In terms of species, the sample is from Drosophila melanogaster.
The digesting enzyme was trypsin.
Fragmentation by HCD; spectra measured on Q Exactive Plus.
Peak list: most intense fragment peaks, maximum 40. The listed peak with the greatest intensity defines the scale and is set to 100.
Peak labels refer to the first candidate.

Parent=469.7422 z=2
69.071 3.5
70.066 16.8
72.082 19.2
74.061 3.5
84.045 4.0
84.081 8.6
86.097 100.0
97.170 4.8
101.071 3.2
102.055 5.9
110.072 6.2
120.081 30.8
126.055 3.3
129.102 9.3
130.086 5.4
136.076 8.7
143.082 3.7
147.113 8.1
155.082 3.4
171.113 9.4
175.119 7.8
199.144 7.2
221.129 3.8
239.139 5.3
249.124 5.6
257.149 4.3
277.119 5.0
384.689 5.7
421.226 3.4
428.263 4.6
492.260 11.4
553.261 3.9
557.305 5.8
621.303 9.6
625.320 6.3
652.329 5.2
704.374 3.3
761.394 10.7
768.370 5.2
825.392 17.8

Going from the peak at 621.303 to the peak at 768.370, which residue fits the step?
The spacing of 147.067 matches phenylalanine (F), whose residue mass is 147.068.

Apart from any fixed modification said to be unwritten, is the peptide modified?
Reportable modification: yes; oxidation on M7.

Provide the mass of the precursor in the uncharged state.
The value is 937.470 Da, the product of (m/z − 1.00728) and 2.

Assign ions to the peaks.
- 175.119: y(1)
- 421.226: y(3)
- 492.260: y(4)
- 621.303: y(5)
- 768.370: y(6)
- 384.689: y(6)(2+)
- 825.392: y(7)
- 171.113: b(2)
- 428.263: y(4)-CH4SO
- 557.305: y(5)-CH4SO
- 704.374: y(6)-CH4SO
- 761.394: y(7)-CH4SO
- 249.124: internal FE-CO
- 277.119: internal FE
- 72.082: imm. V
- 84.045: imm. E-H2O
- 86.097: imm. L/I
- 102.055: imm. E
- 120.081: imm. F

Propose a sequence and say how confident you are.
IGFEAVM(ox)R - confident, 99%

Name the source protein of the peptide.
Secretory 24AB, isoform A (Sec24AB, A1Z813), residues 823 to 830; it is shared, with other genes numbering 1.